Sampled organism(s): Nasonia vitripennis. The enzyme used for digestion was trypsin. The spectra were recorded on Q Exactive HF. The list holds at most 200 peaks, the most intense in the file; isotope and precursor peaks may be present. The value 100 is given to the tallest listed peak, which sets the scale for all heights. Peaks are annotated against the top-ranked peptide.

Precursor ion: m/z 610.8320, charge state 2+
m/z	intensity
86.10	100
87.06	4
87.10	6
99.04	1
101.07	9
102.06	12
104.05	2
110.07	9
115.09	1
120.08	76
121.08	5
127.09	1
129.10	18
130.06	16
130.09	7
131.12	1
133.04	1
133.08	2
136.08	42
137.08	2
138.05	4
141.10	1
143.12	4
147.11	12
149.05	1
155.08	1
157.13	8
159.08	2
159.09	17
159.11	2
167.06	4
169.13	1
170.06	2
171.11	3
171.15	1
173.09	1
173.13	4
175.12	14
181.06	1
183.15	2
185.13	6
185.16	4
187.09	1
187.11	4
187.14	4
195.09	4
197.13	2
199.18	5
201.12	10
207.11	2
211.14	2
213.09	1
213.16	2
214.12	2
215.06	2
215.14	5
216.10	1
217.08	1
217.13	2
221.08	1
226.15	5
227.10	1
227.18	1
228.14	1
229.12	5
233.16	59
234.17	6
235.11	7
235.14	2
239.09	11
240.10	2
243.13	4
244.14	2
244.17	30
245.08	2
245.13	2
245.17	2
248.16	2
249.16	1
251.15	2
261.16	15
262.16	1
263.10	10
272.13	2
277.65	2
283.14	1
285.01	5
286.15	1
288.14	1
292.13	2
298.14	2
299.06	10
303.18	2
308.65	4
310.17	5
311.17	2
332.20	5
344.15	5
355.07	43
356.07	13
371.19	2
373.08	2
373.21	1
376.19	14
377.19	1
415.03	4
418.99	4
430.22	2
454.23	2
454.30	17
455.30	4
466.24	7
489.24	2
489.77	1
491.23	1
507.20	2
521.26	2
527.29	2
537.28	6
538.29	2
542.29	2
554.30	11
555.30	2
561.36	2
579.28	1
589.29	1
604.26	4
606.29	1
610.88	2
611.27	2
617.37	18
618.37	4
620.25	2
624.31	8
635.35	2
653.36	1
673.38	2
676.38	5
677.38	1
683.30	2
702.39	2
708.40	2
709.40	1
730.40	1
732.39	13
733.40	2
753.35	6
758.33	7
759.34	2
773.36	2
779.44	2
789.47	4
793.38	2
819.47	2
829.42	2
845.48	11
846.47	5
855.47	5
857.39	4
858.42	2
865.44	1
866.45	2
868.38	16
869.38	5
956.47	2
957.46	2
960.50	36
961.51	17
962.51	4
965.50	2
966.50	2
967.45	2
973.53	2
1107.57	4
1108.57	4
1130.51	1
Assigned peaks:
imm L/I	86.10
imm L/I M+1	87.10
imm F	120.08
imm F M+1	121.08
y1-H2O	129.10
y1-NH3	130.09
imm Y	136.08
imm Y M+1	137.08
y1	147.11
internal-PL-CO	183.15
internal-DI-CO	201.12
internal-PL	211.14
y2-H2O	226.15
internal-DI	229.12
a2	233.16
a2 M+1	234.17
internal-FD-CO	235.11
y2	244.17
y2 M+1	245.17
b2	261.16
b2 M+1	262.16
internal-FD	263.10
internal-DID	344.15
b3	376.19
b3 M+1	377.19
y4	454.30
y4 M+1	455.30
internal-DIDY	507.20
y5	617.37
y5 M+1	618.37
y6	732.39
y6 M+1	733.40
y7	845.48
y8	960.50
y8 M+1	961.51
y8 M+2	962.51
y9	1107.57
y9 M+1	1108.57
Putative peptide: LFDIDYPLPK
Chance of being right: 0.99
Chemical formula: C60H89N11O16
Theoretical neutral mass: 1219.6489 Da
Precursor mass error: +0.5 ppm
Share of listed intensity explained: 54%
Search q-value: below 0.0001
Observed mass: 1219.649 Da
Order not shown by the fragments: P7-L8